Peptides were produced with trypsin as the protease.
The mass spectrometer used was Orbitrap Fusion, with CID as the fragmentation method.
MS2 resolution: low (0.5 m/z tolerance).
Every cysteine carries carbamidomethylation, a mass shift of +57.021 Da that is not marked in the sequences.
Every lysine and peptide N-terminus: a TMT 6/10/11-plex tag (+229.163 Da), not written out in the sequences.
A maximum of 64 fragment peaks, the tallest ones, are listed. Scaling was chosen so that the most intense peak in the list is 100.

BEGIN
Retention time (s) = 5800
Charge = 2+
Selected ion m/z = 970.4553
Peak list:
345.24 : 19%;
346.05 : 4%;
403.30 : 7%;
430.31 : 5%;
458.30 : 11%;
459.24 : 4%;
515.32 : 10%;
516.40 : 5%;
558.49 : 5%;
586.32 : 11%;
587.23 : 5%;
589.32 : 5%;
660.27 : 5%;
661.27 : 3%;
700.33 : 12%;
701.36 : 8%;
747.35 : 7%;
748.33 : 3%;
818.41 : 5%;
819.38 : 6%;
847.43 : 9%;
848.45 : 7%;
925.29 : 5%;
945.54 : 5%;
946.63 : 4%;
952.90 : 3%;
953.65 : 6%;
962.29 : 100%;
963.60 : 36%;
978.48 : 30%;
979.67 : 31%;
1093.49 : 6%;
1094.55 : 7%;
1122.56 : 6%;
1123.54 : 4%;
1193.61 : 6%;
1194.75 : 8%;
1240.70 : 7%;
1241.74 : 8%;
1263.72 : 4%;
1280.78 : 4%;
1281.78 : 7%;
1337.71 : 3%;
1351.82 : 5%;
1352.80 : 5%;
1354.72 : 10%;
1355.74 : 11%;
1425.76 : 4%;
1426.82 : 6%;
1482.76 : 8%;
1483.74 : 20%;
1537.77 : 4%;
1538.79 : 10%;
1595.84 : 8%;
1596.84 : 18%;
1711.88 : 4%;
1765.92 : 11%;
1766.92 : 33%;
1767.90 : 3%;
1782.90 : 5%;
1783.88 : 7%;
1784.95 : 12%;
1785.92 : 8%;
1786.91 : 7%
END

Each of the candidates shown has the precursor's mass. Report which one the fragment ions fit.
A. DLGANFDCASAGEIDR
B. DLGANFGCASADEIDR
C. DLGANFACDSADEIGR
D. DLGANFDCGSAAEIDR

DLGANFDCASAGEIDR, listed as A. The number of matched b and y ions is 25 for A, 15 for B, 19 for C and 20 for D.

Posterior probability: 99%
Assignments: y9 978.48; b1 345.24; b5 700.33; b15 1765.92; b4 586.32; b2 458.30; b3 515.32; y12 1354.72; b6 847.43; y14 1482.76; y15 1595.84; a8 1094.55; y3 403.30; y11 1240.70; y7 747.35; y10 1093.49; b9 1193.61; b8 1122.56; a6 819.38; y6 660.27; y5 589.32; a2 430.31; b7-17 945.54; y8 818.41; a4 558.49; b11 1351.82; b4 13C 587.23; b8 13C 1123.54; b10-17 1263.72; b13 1537.77; b2 13C 459.24; b10 1280.78; y13 1425.76; y7 13C 748.33; y12-17 1337.71; y6 13C 661.27